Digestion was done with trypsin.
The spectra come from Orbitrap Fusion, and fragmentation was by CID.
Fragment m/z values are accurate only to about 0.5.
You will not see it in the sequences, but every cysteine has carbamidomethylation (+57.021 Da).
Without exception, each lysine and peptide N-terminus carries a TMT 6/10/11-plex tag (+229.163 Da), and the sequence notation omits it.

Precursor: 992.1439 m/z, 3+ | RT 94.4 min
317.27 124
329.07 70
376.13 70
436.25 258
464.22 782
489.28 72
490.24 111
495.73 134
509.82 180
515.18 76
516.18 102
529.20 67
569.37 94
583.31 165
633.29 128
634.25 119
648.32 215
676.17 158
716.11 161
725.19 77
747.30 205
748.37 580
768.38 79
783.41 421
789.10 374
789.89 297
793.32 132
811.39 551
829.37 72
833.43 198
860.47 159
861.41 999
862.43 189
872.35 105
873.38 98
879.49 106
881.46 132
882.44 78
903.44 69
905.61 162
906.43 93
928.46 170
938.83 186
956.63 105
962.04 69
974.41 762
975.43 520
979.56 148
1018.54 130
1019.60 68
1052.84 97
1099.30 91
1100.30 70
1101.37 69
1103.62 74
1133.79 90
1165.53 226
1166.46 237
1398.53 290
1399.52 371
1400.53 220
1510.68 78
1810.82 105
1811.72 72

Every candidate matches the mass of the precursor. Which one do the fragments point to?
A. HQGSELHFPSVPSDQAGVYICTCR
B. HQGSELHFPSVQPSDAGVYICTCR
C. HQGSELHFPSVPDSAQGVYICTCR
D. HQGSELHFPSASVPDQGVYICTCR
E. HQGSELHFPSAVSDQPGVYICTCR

Which one? B, HQGSELHFPSVQPSDAGVYICTCR. Matched b and y ions by option: 18 for A, 20 for B, 16 for C, 15 for D and 16 for E.

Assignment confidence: 0.99
Interpreted peaks: {"b16^2": 974.41, "b12^2": 789.10, "y12": 1398.53, "y3": 436.25, "b8": 1165.53, "b15^2": 938.83, "b7^2": 509.82, "b8^2": 583.31, "y16^2": 905.61, "b6": 881.46, "b7": 1018.54, "y6": 872.35, "y9": 1099.30, "b19^2": 1133.79, "b5": 768.38, "b6 isotope": 882.44, "b11^2": 725.19, "y8^2": 515.18, "y9 isotope": 1100.30, "b7 isotope": 1019.60}